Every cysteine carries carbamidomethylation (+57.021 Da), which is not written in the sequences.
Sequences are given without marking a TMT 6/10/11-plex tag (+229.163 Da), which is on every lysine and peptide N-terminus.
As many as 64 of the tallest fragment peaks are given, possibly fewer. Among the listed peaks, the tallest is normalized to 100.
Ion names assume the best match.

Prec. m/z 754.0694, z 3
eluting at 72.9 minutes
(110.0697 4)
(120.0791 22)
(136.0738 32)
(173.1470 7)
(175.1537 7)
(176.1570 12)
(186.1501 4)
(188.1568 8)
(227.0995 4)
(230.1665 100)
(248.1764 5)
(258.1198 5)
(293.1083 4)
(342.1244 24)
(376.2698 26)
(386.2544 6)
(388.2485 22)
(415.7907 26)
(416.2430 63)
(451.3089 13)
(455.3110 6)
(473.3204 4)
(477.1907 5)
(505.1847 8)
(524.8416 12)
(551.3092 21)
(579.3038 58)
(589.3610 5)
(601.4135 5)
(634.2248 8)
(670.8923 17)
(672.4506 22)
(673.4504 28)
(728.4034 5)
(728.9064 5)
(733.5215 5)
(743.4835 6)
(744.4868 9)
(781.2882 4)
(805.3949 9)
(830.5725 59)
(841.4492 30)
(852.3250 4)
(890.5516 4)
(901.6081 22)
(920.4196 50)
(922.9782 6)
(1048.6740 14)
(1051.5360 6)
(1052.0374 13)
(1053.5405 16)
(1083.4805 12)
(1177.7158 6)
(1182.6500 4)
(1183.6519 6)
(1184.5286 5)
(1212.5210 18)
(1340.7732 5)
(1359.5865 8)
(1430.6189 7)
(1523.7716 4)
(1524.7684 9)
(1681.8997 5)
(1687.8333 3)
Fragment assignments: 230.17 cleaved tag | 416.24 b(1) | 830.57 y(3) | 579.30 b(2) | 920.42 b(5) | 136.07 immonium Y | 841.45 y(10)++ | 415.79 y(3)++ | 376.27 y(1) | 342.12 internal-PED | 388.25 a(1) | 901.61 y(4) | 120.08 immonium F | 551.31 a(2) | 1212.52 b(7) | 670.89 y(7)++ | 1048.67 y(5) | 451.31 y(4)++ | 524.84 y(5)++ | 1083.48 b(6) | 805.39 b(4) | 634.22 internal-PEDYE | 1359.59 b(8) | 505.18 internal-YPED | 1430.62 b(9) | 922.98 y(11)++ | 1177.72 y(6) | 455.31 internal-PK | 728.91 y(8)++ isotope | 733.52 y(2) | 1681.90 y(10) | 589.36 y(6)++ | 1184.53 a(7) | 1340.77 y(7) | 728.40 y(8)++ | 227.10 internal-PE | 781.29 internal-PEDYEF | 293.11 internal-YE
Putative IDs:
#1 WYPEDYEFAPKK | 99%
Mods: only the fixed ones
Precursor error: -14.2 ppm
Cleavages seen: 10 of 11
From protein: Oligoribonuclease, mitochondrial (Rexo2, Q9D8S4)
Protein positions: 179-190
Protein's organism: Mus musculus
Observed mass: 2259.186 Da
Residues whose order the peaks leave open: P3-E4

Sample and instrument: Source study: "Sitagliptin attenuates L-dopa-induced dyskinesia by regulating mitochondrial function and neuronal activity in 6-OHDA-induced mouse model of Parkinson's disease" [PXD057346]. Material from Mus musculus was analysed. Sample details: run type: fraction series; material: striatum; mixed conditions: vehicle + L-dopa and sitagliptin + L-dopa; fraction: fraction 07. Enzymatic digestion was performed using trypsin. Spectra were acquired by HCD fragmentation; the instrument was Orbitrap Exploris 240.